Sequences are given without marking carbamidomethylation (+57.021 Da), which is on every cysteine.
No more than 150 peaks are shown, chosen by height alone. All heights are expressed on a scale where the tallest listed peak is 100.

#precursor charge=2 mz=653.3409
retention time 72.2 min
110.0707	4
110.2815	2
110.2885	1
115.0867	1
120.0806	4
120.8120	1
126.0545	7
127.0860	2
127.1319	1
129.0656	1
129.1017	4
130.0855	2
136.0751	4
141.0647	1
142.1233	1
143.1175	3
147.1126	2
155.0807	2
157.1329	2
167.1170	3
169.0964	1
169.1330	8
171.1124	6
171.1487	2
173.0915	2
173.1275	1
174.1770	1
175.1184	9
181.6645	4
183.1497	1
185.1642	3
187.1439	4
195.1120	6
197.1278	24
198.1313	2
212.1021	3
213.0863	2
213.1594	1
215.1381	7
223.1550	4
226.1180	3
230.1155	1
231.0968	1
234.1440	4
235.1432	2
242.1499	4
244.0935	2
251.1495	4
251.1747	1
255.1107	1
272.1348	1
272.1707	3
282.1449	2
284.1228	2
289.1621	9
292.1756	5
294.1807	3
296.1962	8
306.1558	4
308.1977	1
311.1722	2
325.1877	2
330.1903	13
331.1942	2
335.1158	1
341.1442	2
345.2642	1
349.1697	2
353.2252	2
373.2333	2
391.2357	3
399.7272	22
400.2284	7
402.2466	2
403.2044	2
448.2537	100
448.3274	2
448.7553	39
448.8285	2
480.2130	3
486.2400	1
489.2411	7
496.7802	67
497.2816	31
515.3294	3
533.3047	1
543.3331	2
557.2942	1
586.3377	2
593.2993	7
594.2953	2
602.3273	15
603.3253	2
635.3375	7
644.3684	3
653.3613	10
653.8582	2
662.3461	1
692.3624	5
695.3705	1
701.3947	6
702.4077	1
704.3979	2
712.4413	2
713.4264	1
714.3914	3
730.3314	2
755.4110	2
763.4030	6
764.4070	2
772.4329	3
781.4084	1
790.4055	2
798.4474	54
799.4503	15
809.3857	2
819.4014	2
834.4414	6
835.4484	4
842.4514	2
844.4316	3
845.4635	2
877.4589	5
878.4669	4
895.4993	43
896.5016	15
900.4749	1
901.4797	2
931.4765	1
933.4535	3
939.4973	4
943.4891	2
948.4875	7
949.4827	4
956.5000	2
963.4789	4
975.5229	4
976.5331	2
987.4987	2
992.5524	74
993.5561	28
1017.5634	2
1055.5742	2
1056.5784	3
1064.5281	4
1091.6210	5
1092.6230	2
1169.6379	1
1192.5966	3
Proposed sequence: LGATEAAVLMDSK
P(correct): 0.90
Also possible: -
Explained intensity: 8%
Bond coverage: 12 of 12
Organism: Mycobacterium tuberculosis
Order taken from the database: none
What each peak is: y1-18 = 129.10; y1-17 = 130.09; a2 = 143.12; y1 = 147.11; b2 = 171.11; y2 = 234.14; b3 = 242.15; b4-18 = 325.19; y3 = 349.17; y4 = 480.21; y5 = 593.30; y6 = 692.36; b8-18 = 695.37; y7 = 763.40; y7+i = 764.41; y8 = 834.44; y8+i = 835.45; b10-18 = 939.50; y9 = 963.48; y10 = 1064.53; y12 = 1192.60
Probably co-isolated: LTVPPPVIAENR [z=2] - y1 = 175.12; b2 = 215.14; y2 = 289.16; y4 = 489.24; y5 = 602.33; y6 = 701.39; y7 = 798.45; y8 = 895.50; y9 = 992.55; y10 = 1091.62

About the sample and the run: The specimen is from Mycobacterium tuberculosis H37Rv. Protease used: trypsin. Measured on Orbitrap Eclipse.